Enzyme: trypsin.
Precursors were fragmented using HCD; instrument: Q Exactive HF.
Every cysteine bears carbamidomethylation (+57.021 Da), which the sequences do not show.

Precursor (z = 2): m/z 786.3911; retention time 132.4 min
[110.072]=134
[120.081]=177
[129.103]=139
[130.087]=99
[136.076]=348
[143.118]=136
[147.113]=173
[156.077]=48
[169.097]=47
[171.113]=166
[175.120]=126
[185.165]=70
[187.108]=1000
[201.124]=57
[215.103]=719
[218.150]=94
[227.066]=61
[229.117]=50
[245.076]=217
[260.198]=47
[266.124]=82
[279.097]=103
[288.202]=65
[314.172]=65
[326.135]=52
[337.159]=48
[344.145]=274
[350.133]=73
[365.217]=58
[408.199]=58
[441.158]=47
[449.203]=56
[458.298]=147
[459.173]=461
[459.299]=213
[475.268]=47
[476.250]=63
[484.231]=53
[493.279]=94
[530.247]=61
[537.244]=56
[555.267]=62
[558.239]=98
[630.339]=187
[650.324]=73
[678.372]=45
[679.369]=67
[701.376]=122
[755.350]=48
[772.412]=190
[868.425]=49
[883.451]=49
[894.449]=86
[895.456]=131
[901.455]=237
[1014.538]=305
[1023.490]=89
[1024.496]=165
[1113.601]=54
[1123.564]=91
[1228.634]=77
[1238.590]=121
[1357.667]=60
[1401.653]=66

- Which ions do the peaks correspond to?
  {"y1": 147.113, "y2": 218.150, "y3": 365.217, "y4": 493.279, "y5": 630.339, "y6": 701.376, "y7": 772.412, "y8": 901.455, "y9": 1014.538, "y10": 1113.601, "y11": 1228.634, "y12": 1357.667, "b2": 215.103, "b3": 344.145, "b4": 459.173, "b5": 558.239, "y1-H2O": 129.103, "y1-NH3": 130.087, "y2-NH3": 201.124, "y4-H2O": 475.268, "y4-NH3": 476.250, "y8-H2O": 883.451, "b3-H2O": 326.135, "b4-H2O": 441.158, "a2": 187.108, "a5": 530.247, "int. ED-H2O": 227.066, "int. VE": 229.117, "int. ED": 245.076, "int. HQ": 266.124, "int. LEA": 314.172, "int. AAHQ": 408.199, "int. AHQF": 484.231, "imm H": 110.072, "imm F": 120.081}

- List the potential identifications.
  DVEDVLEAAHQFAK 0.99

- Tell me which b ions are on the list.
  b2, b3, b4 and b5.

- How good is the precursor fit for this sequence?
  Using the theoretical m/z of 786.3886, one obtains an error of +3.1 ppm.